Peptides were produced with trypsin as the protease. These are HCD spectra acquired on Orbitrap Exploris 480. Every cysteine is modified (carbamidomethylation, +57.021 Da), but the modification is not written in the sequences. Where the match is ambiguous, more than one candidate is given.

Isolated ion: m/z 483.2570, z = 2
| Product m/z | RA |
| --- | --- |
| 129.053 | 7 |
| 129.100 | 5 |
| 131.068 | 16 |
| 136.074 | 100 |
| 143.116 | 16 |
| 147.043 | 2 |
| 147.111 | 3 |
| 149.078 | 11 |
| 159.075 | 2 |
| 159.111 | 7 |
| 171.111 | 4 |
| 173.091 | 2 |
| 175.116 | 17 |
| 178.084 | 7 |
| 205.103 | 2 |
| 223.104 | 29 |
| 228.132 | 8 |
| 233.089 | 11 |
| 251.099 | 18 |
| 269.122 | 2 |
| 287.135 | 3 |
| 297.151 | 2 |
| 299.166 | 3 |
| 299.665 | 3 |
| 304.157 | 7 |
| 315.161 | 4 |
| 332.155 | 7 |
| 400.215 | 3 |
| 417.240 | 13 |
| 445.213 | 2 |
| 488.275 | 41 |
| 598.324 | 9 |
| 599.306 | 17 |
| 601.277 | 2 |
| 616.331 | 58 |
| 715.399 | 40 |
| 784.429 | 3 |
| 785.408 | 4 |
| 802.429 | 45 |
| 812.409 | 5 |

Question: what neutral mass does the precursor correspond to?
A neutral mass of 964.499 Da follows from (m/z − 1.00728) × 2.

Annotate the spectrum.
mz,ion
175.116,y1
304.157,y2
417.240,y3
488.275,y4
616.331,y5
715.399,y6
802.429,y7
251.099,b2
400.215,y3-NH3
598.324,y5-H2O
599.306,y5-NH3
299.665,y5-H2O^2
785.408,y7-NH3
233.089,b2-H2O
332.155,b3-H2O
223.104,a2
228.132,internal VQ
297.151,internal SVQ-H2O
299.166,internal VQA
315.161,internal SVQ
136.074,immonium Y

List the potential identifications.
* YSVQALER, 0.99